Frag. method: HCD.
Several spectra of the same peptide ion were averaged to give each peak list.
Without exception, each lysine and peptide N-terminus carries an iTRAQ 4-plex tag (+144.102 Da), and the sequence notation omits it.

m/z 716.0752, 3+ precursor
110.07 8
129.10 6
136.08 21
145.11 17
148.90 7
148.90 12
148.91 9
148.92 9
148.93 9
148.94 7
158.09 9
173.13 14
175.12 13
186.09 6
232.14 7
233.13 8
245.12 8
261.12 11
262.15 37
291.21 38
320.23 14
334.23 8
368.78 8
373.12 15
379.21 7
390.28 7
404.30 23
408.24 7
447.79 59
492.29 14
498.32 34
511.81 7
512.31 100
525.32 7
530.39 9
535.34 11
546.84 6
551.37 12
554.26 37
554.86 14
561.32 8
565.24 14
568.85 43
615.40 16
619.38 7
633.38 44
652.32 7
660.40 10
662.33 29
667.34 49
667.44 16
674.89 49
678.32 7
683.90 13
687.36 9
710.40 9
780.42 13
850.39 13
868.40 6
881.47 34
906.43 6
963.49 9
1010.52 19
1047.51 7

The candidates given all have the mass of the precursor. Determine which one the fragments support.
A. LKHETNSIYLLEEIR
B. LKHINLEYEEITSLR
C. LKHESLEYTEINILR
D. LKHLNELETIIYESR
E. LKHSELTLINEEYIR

LKHLNELETIIYESR, option D.

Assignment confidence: high, 99%
Peak identities:
mz,ion
175.12,y1 +R
262.15,y2 +S
554.26,y4 +YE
667.34,y5 +I
780.42,y6 +I
881.47,y7 +T
1010.52,y8 +E
530.39,b2 +LK
667.44,b3 +H
334.23,b3(2+)
447.79,b5(2+) +LN
512.31,b6(2+) +E
568.85,b7(2+) +L
633.38,b8(2+) +E
683.90,b9(2+) +T
158.09,y1-NH3
245.12,y2-NH3
674.89,b9-H2O(2+)
710.40,p-NH3(3+)
110.07,imm(H)
136.08,imm(Y)
145.11,intact tag